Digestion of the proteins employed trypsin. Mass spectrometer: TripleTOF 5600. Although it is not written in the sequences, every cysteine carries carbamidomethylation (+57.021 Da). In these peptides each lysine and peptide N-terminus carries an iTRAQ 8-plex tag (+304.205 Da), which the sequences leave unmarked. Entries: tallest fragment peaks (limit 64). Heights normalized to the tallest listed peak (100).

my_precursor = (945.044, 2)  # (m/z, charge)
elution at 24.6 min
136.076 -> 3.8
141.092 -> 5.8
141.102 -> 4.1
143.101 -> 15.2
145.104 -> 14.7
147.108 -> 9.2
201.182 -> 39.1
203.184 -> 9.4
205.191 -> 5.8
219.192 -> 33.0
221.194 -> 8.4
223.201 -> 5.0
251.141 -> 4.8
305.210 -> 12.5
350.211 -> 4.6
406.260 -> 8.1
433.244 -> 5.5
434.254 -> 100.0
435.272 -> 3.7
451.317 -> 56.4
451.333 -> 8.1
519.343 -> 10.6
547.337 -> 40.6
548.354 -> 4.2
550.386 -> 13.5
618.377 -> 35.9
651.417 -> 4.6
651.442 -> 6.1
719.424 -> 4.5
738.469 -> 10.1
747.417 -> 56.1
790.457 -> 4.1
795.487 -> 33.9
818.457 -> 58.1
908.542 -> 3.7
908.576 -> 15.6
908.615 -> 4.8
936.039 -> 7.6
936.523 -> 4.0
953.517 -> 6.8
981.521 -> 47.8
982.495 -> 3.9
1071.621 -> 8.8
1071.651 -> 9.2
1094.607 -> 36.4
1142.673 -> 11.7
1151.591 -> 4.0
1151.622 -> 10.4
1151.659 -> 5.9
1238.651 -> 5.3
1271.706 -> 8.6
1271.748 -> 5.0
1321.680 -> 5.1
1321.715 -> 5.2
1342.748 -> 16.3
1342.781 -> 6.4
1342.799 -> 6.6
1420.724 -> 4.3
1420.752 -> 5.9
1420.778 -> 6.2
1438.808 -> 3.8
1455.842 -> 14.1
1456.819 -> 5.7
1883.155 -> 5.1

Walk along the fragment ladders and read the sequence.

Neutral mass 1888.073 Da (precursor m/z 945.044, 2+).

y-ion series, C-terminus onward, starting at 19.018 (water plus a proton):
y1 451.317: +432.299 = K(+304.21)
y2 550.386: +99.069 = V
y3 651.442: +101.056 = T
y4 738.469: +87.027 = S
y5 795.487: +57.018 = G
y6 908.576: +113.089 = L/I
y7 1071.621: +163.045 = Y
y8 1142.673: +71.052 = A
y9 1271.706: +129.033 = E
y10 1342.748: +71.042 = A
y11 1455.842: +113.094 = L/I
Last y ion to MH+: 433.24 = E with the terminal +304.21

b ions: N-terminus first, starting mass one proton (1.007):
b1 434.254: +433.247 = E with the terminal +304.21
b2 547.337: +113.083 = L/I
b3 618.377: +71.040 = A
b4 747.417: +129.040 = E
b5 818.457: +71.040 = A
b6 981.521: +163.064 = Y
b7 1094.607: +113.086 = L/I
b8 1151.622: +57.015 = G
b9 1238.651: +87.029 = S
Delta mass, final b ion to full peptide (MH+ minus water): 632.42 = a gap that this step does not resolve

The matched peptide is EIAEAYLGSTVK, calculated mass 1888.077 Da. The steps do not tell L from I, so the letters chosen there are not shown by the ladders.

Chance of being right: 99%
Peak labels:
ion	m/z
Imm-Y	136.076
cleaved tag	305.210
a1	406.260
b1	434.254
y1	451.317
a2	519.343
b2	547.337
y2	550.386
b3	618.377
y3	651.442
y11-H2O++	719.424
y4	738.469
b4	747.417
a5	790.457
y5	795.487
b5	818.457
y6	908.576
precursor-H2O++	936.039
precursor-NH3++	936.523
a6	953.517
b6	981.521
y7	1071.621
b7	1094.607
y8	1142.673
b8	1151.622
b9	1238.651
y9	1271.706
b10-H2O	1321.680
y10	1342.748
b11-H2O	1420.752
y11-NH3	1438.808
y11	1455.842